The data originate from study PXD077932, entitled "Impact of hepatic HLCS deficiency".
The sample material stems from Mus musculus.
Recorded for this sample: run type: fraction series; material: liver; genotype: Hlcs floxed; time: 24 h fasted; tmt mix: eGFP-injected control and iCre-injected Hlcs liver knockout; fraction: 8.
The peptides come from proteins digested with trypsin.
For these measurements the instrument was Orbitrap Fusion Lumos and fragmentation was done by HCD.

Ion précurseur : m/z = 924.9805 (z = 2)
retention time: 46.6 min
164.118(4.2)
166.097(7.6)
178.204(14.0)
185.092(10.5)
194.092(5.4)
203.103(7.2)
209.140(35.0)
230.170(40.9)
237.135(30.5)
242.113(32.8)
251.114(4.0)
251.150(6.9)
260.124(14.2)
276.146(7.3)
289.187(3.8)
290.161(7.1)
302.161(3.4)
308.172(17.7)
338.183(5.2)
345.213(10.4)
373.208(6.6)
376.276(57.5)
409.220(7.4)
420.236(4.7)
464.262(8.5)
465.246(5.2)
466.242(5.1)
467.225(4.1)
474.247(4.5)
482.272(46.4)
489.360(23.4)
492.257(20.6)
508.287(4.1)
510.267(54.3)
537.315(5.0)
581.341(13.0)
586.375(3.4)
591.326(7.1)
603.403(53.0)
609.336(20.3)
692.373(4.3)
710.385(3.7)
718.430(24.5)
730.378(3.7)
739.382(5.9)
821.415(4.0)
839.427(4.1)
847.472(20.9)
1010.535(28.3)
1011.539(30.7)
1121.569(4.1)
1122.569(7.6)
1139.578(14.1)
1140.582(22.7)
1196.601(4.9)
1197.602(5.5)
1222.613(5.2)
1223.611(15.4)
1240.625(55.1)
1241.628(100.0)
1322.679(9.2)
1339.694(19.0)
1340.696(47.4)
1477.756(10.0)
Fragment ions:
  185.092 b2-18
  203.103 b2
  209.140 int HV-28
  230.170 tag ion
  237.135 int HV
  242.113 b3-18
  251.150 int LH
  260.124 b3
  308.172 int GLH
  338.183 int HVT
  345.213 a4
  373.208 b4
  376.276 y1
  409.220 int TGLH
  467.225 int HVTE
  482.272 a5
  489.360 y2
  492.257 b5-18
  510.267 b5
  581.341 a6
  586.375 y3-17
  591.326 b6-18
  603.403 y3
  609.336 b6
  692.373 b7-18
  710.385 b7
  718.430 y4
  821.415 b8-18
  839.427 b8
  847.472 y5
  1010.535 y6
  1011.539 y6+i
  1121.569 y7-18
  1139.578 y7
  1222.613 y8-18
  1240.625 y8
  1322.679 y9-17
  1339.694 y9
Potential peptides: {"TTGLHVTEYEDNLK[+229.1629]": "99%"}
Modifications: a TMT 6/10/11-plex tag on K14; Calculated monoisotopic mass: 1847.9468 Da; Intensity explained: 70%; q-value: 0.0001; From protein: Electron transfer flavoprotein-ubiquinone oxidoreductase, mitochondrial (Etfdh, Q921G7); Neutral mass: 1847.946 Da; Residues whose order the peaks leave open: none